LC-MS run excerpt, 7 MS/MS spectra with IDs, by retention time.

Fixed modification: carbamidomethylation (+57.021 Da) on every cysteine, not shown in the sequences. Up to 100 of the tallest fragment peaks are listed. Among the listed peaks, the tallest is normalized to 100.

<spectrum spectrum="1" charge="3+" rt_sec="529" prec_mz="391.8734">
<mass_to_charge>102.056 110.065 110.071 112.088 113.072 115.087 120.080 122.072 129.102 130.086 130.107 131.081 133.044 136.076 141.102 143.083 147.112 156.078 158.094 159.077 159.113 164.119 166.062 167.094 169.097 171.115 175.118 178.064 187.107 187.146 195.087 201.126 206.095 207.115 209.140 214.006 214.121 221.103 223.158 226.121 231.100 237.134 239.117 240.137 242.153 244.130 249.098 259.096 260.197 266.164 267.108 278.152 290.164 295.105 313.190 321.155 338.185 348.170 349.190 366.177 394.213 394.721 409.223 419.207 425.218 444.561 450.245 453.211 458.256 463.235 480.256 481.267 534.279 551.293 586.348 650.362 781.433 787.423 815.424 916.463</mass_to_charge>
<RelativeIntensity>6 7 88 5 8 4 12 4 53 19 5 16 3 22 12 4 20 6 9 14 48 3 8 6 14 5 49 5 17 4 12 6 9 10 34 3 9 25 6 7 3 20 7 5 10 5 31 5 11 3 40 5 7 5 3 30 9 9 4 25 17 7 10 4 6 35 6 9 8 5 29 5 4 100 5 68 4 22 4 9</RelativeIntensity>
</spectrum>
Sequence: ASVEHVAAAYR
Probability: 0.99
Runners-up: none close
Precursor mass error: +3.9 ppm
Neutral mass: 1172.598 Da
Labelled peaks: 102.056 [imm. E] | 110.071 [imm. H] | 112.088 [imm. R-NH3] | 115.087 [int AA-CO] | 131.081 [a_2] | 136.076 [imm. Y] | 143.083 [int AA] | 158.094 [y_1-NH3] | 159.077 [b_2] | 159.113 [int SV-CO] | 169.097 [int SV-H2O] | 175.118 [y_1] | 187.107 [int SV] | 209.140 [int HV-CO] | 214.121 [int AAA] | 237.134 [int HV] | 240.137 [b_3-H2O] | 249.098 [int EH-H2O] | 267.108 [int EH] | 321.155 [y_2-NH3] | 338.185 [y_2] | 366.177 [int VEH] | 394.213 [y_7++] | 409.223 [y_3] | 453.211 [int SVEH] | 463.235 [y_4-NH3] | 480.256 [y_4] | 551.293 [y_5] | 650.362 [y_6] | 787.423 [y_7] | 916.463 [y_8]

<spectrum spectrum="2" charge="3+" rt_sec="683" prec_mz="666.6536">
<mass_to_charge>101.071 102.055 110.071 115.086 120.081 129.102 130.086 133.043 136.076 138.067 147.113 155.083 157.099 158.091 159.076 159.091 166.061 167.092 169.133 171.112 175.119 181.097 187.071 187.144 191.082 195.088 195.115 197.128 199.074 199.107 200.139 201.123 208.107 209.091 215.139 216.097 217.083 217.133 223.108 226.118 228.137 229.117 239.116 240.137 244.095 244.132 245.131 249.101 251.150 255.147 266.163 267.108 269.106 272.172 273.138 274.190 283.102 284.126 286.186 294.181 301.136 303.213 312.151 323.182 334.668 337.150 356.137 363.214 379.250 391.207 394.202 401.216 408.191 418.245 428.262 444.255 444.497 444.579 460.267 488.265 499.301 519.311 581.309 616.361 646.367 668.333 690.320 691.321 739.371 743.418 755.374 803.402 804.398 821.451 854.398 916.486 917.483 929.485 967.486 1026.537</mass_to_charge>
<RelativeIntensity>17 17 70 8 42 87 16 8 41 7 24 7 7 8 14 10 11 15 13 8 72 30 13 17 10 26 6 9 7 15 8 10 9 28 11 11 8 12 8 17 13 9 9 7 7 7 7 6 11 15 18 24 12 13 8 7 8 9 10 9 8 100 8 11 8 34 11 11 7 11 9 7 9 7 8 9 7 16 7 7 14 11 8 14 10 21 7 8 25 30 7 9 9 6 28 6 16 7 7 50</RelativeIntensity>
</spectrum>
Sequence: KIHECFSELDASYDKR
Probability: 0.99
Runners-up: none close
Precursor mass error: +3.8 ppm
Neutral mass: 1996.939 Da
Labelled peaks: 102.055 [imm. E] | 110.071 [imm. H] | 120.081 [imm. F] | 133.043 [imm. C(cam)] | 136.076 [imm. Y] | 158.091 [y_1-NH3] | 175.119 [y_1] | 286.186 [y_2-NH3] | 303.213 [y_2] | 334.668 [b_5++] | 379.250 [b_3] | 401.216 [y_3-NH3] | 408.191 [b_6++] | 418.245 [y_3] | 581.309 [y_4] | 668.333 [y_5] | 739.371 [y_6] | 854.398 [y_7] | 967.486 [y_8]

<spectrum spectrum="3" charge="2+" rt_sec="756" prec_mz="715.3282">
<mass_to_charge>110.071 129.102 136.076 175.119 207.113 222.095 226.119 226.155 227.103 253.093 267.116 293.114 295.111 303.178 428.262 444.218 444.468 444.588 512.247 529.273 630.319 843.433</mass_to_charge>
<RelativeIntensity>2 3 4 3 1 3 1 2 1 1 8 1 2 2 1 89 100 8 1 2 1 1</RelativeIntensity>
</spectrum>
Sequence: MYEYNVTPEQR
Probability: 0.90
Runners-up: none close
Precursor mass error: +5.2 ppm
Neutral mass: 1428.642 Da
Labelled peaks: 136.076 [imm. Y] | 175.119 [y_1] | 267.116 [a_2] | 295.111 [b_2] | 303.178 [y_2] | 512.247 [y_4-NH3] | 529.273 [y_4] | 630.319 [y_5] | 843.433 [y_7]

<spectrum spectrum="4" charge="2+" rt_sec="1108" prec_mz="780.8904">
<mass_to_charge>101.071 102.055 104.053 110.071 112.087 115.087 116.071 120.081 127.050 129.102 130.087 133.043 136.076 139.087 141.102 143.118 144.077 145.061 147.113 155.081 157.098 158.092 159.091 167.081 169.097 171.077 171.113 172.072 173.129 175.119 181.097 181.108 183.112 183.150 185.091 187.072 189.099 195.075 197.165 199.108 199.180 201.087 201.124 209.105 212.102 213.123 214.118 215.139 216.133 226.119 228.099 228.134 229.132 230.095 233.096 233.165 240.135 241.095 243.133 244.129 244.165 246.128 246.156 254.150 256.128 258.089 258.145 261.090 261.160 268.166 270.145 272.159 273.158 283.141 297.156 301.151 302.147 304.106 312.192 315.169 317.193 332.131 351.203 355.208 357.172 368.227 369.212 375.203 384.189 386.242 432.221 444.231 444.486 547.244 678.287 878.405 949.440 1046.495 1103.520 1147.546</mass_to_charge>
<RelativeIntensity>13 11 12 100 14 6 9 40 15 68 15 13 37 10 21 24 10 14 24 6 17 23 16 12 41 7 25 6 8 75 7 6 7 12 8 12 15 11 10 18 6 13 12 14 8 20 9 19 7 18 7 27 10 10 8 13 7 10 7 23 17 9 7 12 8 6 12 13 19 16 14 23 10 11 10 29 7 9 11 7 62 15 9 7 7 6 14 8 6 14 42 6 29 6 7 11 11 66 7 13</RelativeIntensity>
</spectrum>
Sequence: SGVGLTPAVTMDDAAR
Probability: 0.99
Runners-up: none close
Precursor mass error: +3.1 ppm
Neutral mass: 1559.766 Da
Labelled peaks: 104.053 [imm. M] | 112.087 [imm. R-NH3] | 127.050 [b_2-H2O] | 145.061 [b_2] | 158.092 [y_1-NH3] | 175.119 [y_1] | 214.118 [int GVG] | 216.133 [a_3] | 226.119 [b_3-H2O] | 229.132 [y_2-NH3] | 244.129 [b_3] | 246.156 [y_2] | 254.150 [int GLT-H2O] | 268.166 [int PAV] | 270.145 [int TPA] | 272.159 [int GLT] | 273.158 [a_4] | 283.141 [b_4-H2O] | 301.151 [b_4] | 312.192 [int LTP] | 317.193 [y_3] | 369.212 [int GLTP] | 432.221 [y_4] | 547.244 [y_5] | 678.287 [y_6] | 878.405 [y_8] | 949.440 [y_9] | 1046.495 [y_10] | 1147.546 [y_11]

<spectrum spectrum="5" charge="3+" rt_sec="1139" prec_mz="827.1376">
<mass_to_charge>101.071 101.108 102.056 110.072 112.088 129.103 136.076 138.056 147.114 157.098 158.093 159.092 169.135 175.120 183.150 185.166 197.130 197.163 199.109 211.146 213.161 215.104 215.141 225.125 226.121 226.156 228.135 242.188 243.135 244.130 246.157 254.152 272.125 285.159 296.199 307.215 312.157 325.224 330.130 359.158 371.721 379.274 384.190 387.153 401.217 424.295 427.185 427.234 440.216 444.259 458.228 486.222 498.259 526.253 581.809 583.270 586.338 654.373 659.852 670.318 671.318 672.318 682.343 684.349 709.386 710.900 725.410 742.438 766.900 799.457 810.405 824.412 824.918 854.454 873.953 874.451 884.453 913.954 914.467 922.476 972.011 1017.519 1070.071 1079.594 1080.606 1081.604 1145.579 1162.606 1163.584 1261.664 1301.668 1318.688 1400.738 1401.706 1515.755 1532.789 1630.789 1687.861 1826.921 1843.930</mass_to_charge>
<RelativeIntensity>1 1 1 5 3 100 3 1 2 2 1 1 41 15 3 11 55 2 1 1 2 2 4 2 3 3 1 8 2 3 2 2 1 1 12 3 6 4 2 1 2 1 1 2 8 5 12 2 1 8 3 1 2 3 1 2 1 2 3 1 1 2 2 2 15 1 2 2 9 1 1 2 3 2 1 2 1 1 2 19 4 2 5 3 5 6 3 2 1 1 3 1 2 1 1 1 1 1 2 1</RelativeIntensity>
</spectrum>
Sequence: VLKPVVPVDDVGVQYEAARPTAR
Probability: 0.99
Runners-up: none close
Precursor mass error: +12.7 ppm
Neutral mass: 2478.391 Da
Labelled peaks: 101.071 [imm. Q] | 101.108 [imm. K] | 102.056 [imm. E] | 112.088 [imm. R-NH3] | 136.076 [imm. Y] | 158.093 [y_1-NH3] | 175.120 [y_1] | 185.166 [a_2] | 211.146 [b_4-NH3++] | 213.161 [b_2] | 246.157 [y_2] | 272.125 [int DVG] | 285.159 [int GVQ] | 296.199 [int PVV] | 312.157 [int PVD] | 325.224 [int KPV] | 330.130 [int VDD] | 371.721 [y_7++] | 387.153 [int DDVG] | 424.295 [int KPVV] | 427.185 [int PVDD] | 427.234 [y_4-NH3] | 444.259 [y_4] | 526.253 [int PVDDV] | 581.809 [y_10++] | 654.373 [y_6-NH3] | 659.852 [y_12++] | 709.386 [y_13++] | 725.410 [y_7-NH3] | 742.438 [y_7] | 766.900 [y_14++] | 824.412 [y_15++] | 824.918 [y_15++ isotope] | 854.454 [y_8-NH3] | 873.953 [y_16++] | 874.451 [y_16++ isotope] | 913.954 [y_17-NH3++] | 922.476 [y_17++] | 972.011 [y_18++] | 1017.519 [y_9-NH3] | 1070.071 [y_20++] | 1145.579 [y_10-NH3] | 1162.606 [y_10] | 1261.664 [y_11] | 1301.668 [y_12-NH3] | 1318.688 [y_12] | 1400.738 [y_13-NH3] | 1515.755 [y_14-NH3] | 1532.789 [y_14] | 1630.789 [y_15-NH3] | 1826.921 [y_17-NH3] | 1843.930 [y_17]

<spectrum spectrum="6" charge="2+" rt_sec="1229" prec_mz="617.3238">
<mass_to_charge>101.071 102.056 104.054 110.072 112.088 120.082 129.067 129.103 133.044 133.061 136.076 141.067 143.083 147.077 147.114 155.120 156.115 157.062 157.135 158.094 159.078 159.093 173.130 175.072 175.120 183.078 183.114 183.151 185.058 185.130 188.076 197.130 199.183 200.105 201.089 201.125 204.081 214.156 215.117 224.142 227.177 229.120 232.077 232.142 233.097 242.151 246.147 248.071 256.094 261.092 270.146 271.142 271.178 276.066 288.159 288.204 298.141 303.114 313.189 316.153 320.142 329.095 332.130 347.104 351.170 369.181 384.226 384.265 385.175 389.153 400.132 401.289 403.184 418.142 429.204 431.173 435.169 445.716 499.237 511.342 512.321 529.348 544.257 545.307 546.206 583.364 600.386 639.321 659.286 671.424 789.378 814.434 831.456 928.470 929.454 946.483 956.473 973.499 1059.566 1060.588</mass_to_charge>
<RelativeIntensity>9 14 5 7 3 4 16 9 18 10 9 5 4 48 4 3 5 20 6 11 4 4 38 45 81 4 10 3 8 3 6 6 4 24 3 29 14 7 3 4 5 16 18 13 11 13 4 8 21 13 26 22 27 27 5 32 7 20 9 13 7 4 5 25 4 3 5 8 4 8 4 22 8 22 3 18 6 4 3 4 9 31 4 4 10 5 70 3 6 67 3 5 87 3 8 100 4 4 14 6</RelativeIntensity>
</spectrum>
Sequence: SSLDCAAQILR
Probability: 0.99
Runners-up: none close
Precursor mass error: +11.9 ppm
Neutral mass: 1232.633 Da
Labelled peaks: 101.071 [imm. Q] | 112.088 [imm. R-NH3] | 133.044 [imm. C(cam)] | 143.083 [int AA] | 147.077 [a_2] | 157.062 [b_2-H2O] | 158.094 [y_1-NH3] | 173.130 [int SL-CO] | 175.072 [b_2] | 175.120 [y_1] | 183.114 [int SL-H2O] | 199.183 [int IL-CO] | 200.105 [int AQ] | 201.125 [int SL] | 204.081 [int CA-CO] | 214.156 [int QI-CO] | 227.177 [int IL] | 229.120 [int LD] | 232.077 [int CA] | 242.151 [int QI] | 248.071 [int DC-CO] | 270.146 [b_3-H2O] | 271.142 [int AAQ] | 271.178 [y_2-NH3] | 276.066 [int DC] | 288.159 [b_3] | 288.204 [y_2] | 298.141 [int SLD-H2O] | 303.114 [int CAA] | 313.189 [int AQI] | 316.153 [int SLD] | 347.104 [int DCA] | 384.226 [int AAQI] | 384.265 [y_3-NH3] | 385.175 [b_4-H2O] | 389.153 [int LDC] | 401.289 [y_3] | 403.184 [b_4] | 418.142 [int DCAA] | 431.173 [int CAAQ] | 511.342 [y_4-H2O] | 512.321 [y_4-NH3] | 529.348 [y_4] | 583.364 [y_5-NH3] | 600.386 [y_5] | 671.424 [y_6] | 814.434 [y_7-NH3] | 831.456 [y_7] | 928.470 [y_8-H2O] | 929.454 [y_8-NH3] | 946.483 [y_8] | 1059.566 [y_9]

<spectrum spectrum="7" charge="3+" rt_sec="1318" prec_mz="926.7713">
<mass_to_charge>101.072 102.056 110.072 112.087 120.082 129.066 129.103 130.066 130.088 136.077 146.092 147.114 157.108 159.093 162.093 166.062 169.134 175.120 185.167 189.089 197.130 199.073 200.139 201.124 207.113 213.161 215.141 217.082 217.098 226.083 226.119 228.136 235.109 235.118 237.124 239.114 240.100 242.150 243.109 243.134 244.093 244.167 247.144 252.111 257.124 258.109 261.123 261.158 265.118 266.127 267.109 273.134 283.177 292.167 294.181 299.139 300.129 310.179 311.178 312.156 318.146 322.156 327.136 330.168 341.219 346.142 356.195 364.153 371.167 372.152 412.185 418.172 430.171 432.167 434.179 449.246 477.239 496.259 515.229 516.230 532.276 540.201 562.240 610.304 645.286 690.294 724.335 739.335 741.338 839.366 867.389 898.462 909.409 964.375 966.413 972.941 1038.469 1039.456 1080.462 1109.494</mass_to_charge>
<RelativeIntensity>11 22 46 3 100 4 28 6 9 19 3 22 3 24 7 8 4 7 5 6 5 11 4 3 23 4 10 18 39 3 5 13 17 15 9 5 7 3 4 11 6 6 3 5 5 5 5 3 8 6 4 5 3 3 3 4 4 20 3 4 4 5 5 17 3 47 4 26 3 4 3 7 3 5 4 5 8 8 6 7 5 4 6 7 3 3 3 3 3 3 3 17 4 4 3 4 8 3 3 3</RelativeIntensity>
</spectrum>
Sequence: FSELVQQANHQCNLAGNQENWYK
Probability: 0.99
Runners-up: none close
Precursor mass error: +11.0 ppm
Neutral mass: 2777.292 Da
Labelled peaks: 101.072 [imm. Q] | 102.056 [imm. E] | 110.072 [imm. H] | 120.082 [imm. F] | 129.066 [int AG] | 129.103 [y_1-H2O] | 130.088 [y_1-NH3] | 136.077 [imm. Y] | 147.114 [y_1] | 159.093 [imm. W] | 185.167 [int LV-CO] | 189.089 [int SE-CO] | 199.073 [int SE-H2O] | 200.139 [int VQ-CO] | 207.113 [a_2] | 213.161 [int LV] | 215.141 [int EL-CO] | 217.082 [int SE] | 217.098 [b_2-H2O] | 226.083 [int EN-H2O] | 228.136 [int VQ] | 235.109 [b_2] | 240.100 [int QE-H2O] | 242.150 [int LAG] | 243.109 [int NQ] | 243.134 [int EL] | 244.093 [int EN] | 252.111 [int NH] | 257.124 [int QQ] | 258.109 [int QE] | 266.127 [int HQ] | 292.167 [y_2-H2O] | 310.179 [y_2] | 312.156 [int SEL-H2O] | 330.168 [int SEL] | 341.219 [int LVQ] | 346.142 [b_3-H2O] | 356.195 [int VQQ] | 364.153 [b_3] | 371.167 [int AGNQ] | 372.152 [int NQE] | 449.246 [a_4] | 477.239 [b_4] | 496.259 [y_3] | 516.230 [int QCNL] | 540.201 [int NHQC] | 610.304 [y_4] | 1038.469 [y_8]

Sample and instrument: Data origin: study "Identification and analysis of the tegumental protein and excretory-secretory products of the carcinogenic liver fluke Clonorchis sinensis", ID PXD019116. Species listed for the study: Rattus norvegicus and Clonorchis sinensis. Sample conditions: time: adult stage. Peptides were generated by digestion with trypsin. For these measurements the instrument was LTQ Orbitrap Elite.